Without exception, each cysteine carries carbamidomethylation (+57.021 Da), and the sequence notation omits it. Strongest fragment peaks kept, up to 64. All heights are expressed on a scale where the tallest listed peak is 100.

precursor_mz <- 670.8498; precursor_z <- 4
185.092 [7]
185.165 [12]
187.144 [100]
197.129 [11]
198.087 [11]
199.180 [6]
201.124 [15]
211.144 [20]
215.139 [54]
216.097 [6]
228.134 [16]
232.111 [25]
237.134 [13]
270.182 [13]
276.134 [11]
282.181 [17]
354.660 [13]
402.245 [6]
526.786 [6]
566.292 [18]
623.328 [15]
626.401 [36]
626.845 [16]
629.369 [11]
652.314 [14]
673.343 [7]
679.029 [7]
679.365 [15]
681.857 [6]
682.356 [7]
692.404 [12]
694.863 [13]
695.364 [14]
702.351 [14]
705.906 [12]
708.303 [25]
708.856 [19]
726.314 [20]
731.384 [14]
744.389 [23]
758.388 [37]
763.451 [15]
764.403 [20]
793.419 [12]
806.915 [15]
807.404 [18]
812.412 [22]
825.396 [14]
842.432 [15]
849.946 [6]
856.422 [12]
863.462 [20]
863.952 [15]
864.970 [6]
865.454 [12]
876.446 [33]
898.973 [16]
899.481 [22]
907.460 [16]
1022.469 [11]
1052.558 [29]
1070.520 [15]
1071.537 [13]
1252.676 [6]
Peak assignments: 626.401 -> y5+, 1052.558 -> y9+, 708.303 -> b7-H2O+, 764.403 -> y13++, 726.314 -> b7+, 626.845 -> y11++, 763.451 -> y6+, 825.396 -> b8+, 237.134 -> b2+, 354.660 -> b7-H2O++, 1022.469 -> b10-H2O+, 682.356 -> y12-NH3++, 1252.676 -> y11+, 681.857 -> y12-H2O++, 526.786 -> y9++
Best hit: HVAMDATVQSLFQTVSAMHPQLLR, probability 90%
Modifications: none; Taxon: Nematostella vectensis; Precursor neutral mass: 2679.370 Da; Stretches of unproven order: H1-V2, A3-T7, Q9-L11, F12-Q13, T14-V15, S16-M18, P20-R24

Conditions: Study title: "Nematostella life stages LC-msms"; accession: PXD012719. Taxon: Nematostella vectensis. Enzyme: trypsin. Instrument = Q Exactive; fragmentation = HCD.